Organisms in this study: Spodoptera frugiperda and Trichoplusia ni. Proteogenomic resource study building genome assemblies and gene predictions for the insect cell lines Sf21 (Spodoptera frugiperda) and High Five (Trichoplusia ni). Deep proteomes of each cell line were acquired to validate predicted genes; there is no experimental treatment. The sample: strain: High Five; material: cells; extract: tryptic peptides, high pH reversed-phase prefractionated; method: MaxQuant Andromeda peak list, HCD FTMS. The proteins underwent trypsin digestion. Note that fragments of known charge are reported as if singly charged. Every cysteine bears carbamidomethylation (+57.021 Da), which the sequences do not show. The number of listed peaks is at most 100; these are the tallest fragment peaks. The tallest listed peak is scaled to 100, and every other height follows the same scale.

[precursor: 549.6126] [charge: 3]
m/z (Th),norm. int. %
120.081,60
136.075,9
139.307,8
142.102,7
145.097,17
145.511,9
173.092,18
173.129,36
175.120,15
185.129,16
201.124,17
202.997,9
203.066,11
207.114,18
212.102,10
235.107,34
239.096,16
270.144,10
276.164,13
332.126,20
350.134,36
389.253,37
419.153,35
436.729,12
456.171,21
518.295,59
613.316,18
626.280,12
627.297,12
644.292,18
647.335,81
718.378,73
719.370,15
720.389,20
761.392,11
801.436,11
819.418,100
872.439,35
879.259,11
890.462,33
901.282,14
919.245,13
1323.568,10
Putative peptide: ESEQIGIATAEELTR
Certainty: 0.99
Alternatives: n/a
PTMs: none; Molecular formula: C68H115N19O28; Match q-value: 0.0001; Protein: Synaptosomal-associated protein 29 (LOC113503064, A0A7E5WKM0); Protein's organism: Trichoplusia ni; Residues the ladder does not order: E1-G6
Labelled peaks: 819.42 y7; 647.34 y5; 718.38 y6; 518.30 y4; 389.25 y3; 890.46 y8; 456.17 b4-H2O; 173.09 int. AT; 644.29 b6; 145.10 int. AT-CO; 185.13 int. IA; 175.12 y1; 276.16 y2; 626.28 b6-H2O; 436.73 y8-H2O(2+)